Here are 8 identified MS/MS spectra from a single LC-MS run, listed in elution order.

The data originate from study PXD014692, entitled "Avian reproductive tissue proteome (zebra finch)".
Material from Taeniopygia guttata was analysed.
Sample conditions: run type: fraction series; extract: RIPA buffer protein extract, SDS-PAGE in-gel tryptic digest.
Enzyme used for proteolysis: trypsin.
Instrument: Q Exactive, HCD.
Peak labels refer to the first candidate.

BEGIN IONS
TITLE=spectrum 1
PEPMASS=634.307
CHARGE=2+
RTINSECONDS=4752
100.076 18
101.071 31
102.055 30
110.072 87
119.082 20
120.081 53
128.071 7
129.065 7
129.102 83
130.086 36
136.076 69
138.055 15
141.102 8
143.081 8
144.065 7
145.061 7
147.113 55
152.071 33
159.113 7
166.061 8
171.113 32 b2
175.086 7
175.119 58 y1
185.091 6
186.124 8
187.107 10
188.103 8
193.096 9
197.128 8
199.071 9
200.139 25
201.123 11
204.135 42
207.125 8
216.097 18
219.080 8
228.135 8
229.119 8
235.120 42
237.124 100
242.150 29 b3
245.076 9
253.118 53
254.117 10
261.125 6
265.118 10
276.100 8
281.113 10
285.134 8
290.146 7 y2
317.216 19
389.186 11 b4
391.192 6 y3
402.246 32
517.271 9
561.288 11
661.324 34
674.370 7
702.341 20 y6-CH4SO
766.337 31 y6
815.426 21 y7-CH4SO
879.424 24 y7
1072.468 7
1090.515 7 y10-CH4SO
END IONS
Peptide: LGAM[Oxidation]LDM[Oxidation]LTDR [0.90]
Taxon: Taeniopygia guttata

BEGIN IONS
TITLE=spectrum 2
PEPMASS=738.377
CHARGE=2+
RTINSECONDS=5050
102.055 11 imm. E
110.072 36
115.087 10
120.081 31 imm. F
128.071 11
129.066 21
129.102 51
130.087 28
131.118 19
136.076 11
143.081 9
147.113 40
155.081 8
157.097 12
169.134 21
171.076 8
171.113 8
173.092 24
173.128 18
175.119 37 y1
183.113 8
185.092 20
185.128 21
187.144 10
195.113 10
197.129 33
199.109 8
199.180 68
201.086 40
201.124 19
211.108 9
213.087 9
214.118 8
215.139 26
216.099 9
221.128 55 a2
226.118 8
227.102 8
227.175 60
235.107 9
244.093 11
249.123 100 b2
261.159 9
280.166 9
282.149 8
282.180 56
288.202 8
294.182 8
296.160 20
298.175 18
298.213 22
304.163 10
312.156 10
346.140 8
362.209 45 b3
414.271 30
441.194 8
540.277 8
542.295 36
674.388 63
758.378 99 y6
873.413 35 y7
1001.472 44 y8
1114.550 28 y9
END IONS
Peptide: TFLLQDPETQQR [0.99]
Taxon: Taeniopygia guttata

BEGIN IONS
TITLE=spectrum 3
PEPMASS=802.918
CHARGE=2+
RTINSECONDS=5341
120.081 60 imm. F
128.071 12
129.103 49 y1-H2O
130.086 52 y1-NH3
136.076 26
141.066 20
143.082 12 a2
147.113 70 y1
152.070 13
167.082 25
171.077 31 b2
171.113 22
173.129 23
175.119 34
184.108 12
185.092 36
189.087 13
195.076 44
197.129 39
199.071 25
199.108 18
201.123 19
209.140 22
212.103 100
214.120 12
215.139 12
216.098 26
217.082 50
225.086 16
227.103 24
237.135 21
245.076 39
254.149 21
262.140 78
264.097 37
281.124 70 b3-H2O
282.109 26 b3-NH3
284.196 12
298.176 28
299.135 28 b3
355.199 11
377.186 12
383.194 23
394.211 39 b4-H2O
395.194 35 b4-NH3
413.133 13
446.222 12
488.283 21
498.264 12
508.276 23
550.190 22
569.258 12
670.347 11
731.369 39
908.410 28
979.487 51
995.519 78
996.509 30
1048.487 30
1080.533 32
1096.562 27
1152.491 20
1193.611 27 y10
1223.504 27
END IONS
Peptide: [Acetyl]-AGQISEADQIKQFK [0.90]
Taxon: Taeniopygia guttata

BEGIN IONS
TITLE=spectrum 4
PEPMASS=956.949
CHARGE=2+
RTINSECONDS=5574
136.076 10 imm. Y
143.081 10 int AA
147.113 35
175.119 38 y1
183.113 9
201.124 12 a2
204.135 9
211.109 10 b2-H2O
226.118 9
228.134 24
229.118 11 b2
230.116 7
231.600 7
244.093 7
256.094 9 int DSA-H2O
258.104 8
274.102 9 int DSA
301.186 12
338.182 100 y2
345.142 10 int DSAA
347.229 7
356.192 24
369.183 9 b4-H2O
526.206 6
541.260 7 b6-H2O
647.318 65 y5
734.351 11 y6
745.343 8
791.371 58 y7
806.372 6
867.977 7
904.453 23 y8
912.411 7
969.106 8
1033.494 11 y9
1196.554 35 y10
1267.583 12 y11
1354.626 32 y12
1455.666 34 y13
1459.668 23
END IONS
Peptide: IDSAATSAYEIGSPPDYR [0.99]
Taxon: Taeniopygia guttata

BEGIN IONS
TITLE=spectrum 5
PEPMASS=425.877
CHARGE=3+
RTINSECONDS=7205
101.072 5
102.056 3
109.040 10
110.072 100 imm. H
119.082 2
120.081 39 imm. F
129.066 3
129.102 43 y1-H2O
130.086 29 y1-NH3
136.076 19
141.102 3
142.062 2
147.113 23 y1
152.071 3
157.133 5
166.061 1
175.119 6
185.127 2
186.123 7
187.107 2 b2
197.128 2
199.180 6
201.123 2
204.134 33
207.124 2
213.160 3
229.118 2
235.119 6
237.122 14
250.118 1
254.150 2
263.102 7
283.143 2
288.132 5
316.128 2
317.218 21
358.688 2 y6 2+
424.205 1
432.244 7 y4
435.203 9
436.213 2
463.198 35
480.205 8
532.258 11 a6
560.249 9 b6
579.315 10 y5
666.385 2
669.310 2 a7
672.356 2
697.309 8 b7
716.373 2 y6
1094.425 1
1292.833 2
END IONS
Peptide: SVVGC[Carbamidomethyl]GHFADVK [0.85] / SVVGC[Carbamidomethyl]GHFDAVK [0.05]
Taxon: Taeniopygia guttata

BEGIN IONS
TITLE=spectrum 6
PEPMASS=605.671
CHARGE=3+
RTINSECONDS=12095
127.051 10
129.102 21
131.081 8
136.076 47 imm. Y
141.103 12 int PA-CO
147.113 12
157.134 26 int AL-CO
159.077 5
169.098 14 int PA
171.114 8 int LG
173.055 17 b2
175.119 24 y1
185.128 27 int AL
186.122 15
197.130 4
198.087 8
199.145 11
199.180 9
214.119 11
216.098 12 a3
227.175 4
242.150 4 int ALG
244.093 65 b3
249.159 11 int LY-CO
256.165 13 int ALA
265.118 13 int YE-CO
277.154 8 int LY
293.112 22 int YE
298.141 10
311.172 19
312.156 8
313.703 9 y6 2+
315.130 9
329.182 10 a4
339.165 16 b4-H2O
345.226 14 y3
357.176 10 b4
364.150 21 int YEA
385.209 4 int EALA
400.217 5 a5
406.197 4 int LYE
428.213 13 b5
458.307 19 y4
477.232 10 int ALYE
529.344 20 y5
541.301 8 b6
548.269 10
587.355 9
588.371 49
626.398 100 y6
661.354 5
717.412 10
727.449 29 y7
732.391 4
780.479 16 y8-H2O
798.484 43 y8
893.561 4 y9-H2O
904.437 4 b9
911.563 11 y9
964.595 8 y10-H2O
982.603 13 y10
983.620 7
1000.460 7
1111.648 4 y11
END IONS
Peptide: GDALALYEALATPALGLR [0.99]
Taxon: Taeniopygia guttata

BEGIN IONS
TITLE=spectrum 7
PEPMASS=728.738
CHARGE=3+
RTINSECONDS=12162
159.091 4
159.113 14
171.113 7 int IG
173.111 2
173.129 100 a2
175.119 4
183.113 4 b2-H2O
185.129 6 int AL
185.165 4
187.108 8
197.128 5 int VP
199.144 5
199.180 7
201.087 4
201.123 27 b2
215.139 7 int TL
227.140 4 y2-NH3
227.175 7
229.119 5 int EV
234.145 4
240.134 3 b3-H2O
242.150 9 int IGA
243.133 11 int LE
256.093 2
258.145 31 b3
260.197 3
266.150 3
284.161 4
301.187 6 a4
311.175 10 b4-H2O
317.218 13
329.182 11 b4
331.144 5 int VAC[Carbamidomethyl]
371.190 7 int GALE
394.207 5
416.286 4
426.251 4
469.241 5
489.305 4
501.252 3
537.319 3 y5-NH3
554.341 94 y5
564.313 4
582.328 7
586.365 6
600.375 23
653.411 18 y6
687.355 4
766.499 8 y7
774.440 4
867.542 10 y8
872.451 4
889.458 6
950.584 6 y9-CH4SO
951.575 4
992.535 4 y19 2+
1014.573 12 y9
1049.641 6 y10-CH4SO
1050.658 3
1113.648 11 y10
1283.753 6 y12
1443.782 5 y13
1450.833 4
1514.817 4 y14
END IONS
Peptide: SIGALEVAC[Carbamidomethyl]GIVM[Oxidation]TLVPGRPK [0.99]
Taxon: Taeniopygia guttata

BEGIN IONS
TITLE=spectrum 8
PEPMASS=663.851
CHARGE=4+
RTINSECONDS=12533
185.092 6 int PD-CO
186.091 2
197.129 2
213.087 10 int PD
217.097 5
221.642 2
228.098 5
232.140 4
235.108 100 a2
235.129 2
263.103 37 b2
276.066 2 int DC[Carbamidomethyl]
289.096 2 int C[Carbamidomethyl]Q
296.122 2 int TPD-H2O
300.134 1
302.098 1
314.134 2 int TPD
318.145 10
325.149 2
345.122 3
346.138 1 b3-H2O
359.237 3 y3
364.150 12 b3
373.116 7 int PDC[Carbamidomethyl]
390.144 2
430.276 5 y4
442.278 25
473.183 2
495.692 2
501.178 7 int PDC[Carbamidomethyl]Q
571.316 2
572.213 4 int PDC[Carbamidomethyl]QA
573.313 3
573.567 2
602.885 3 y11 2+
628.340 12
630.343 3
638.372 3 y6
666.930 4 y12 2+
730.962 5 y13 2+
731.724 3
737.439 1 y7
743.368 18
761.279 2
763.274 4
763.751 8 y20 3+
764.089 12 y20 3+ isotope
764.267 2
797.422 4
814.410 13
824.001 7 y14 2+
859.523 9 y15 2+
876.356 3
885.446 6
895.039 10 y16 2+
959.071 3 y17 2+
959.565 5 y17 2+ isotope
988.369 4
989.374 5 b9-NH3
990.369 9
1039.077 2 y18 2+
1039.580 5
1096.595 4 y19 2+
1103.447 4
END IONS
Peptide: DFTPDC[Carbamidomethyl]QAAWQKLVRVVAHALAR [0.99]